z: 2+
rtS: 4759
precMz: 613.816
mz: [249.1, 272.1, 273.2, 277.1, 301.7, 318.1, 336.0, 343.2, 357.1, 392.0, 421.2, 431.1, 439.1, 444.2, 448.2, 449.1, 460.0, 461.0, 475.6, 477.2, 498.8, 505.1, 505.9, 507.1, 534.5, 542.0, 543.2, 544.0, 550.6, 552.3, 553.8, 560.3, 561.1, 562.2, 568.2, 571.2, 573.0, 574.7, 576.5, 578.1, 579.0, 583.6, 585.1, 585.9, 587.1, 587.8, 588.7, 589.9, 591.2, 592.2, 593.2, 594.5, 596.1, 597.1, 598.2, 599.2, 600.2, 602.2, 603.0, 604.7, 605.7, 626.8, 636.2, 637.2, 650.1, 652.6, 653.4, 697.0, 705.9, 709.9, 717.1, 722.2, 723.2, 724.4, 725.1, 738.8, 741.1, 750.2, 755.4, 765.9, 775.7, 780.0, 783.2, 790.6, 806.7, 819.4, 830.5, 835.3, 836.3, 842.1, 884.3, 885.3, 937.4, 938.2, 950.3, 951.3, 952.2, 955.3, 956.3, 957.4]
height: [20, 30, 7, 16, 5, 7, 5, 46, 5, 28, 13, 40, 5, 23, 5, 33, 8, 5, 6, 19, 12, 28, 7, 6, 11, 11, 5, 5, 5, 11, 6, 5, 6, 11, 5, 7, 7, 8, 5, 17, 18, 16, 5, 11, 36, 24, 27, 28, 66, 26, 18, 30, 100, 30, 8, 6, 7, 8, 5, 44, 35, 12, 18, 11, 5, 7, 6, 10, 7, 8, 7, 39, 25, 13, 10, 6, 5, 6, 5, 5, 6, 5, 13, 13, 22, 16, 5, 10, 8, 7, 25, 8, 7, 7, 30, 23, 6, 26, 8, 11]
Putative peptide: LYDIMFTAPR
Assignment confidence: confident, 99%
Modified residues: none
Calculated mass: 1225.6165 Da
Bonds covered: 7 of 9
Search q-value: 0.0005
Order taken from the database: L1-Y2, P9-R10
Ions assigned: a2 = 249.1; y2 = 272.1; b2 = 277.1; y3 = 343.2; b3 = 392.0; y4 = 444.2; a4 = 477.2; b4 = 505.1; y5 = 591.2; y5 isotope = 592.2; p-H2O++ = 604.7; b5 = 636.2; y6 = 722.2; b6 = 783.2; y7 = 835.3; b7 = 884.3; b7 isotope = 885.3; b8-H2O = 937.4; y8 = 950.3; y8 isotope = 951.3; b8 = 955.3; b8 isotope = 956.3

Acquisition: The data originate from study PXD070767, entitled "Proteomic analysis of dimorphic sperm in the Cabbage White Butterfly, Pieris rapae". Sampled organism(s): Pieris rapae rapae. Proteins were digested with trypsin. Mass spectrometer Orbitrap Fusion Lumos, fragmentation CID. Fragment m/z values are accurate only to about 0.5.